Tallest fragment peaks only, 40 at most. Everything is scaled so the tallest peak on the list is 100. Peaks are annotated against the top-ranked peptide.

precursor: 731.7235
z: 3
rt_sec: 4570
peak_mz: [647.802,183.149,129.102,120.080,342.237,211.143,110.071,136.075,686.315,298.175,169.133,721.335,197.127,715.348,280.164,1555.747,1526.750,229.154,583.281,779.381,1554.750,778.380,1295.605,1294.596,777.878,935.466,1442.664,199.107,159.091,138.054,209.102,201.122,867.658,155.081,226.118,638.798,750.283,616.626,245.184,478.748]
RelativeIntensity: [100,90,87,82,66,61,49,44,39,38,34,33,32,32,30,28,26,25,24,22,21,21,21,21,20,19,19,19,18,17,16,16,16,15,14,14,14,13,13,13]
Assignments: imm. H 110.07 | imm. F 120.08 | b2 209.10 | y2 245.18 | internal-PVT-H2O 280.16 | internal-PVT 298.18 | y3 342.24 | b11++ 583.28 | b12-H2O++ 638.80 | b12++ 647.80 | b13++ 721.34 | b14++ 777.88 | b14++ iso1 778.38 | b9 935.47 | b12 1294.60 | b12 iso1 1295.61 | a14 1526.75 | b14 1554.75 | b14 iso1 1555.75
ID: AHGERAELATEEFLPVTPIL (fairly confident)
Chemical formula: C99H157N25O31
Calculated mass: 2192.1477 Da
Precursor error: +0.4 ppm
Backbone bonds with an ion: 8 of 19
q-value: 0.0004
Measured neutral mass: 2192.149 Da
Order taken from the database: A1-H2, G3-A9, T10-E11, P15-T17

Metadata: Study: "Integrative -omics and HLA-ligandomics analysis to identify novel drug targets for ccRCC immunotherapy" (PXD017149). Species: Homo sapiens. No protease step here; the peptides were measured undigested. The measurements used LTQ Orbitrap as the mass spectrometer and HCD for fragmentation.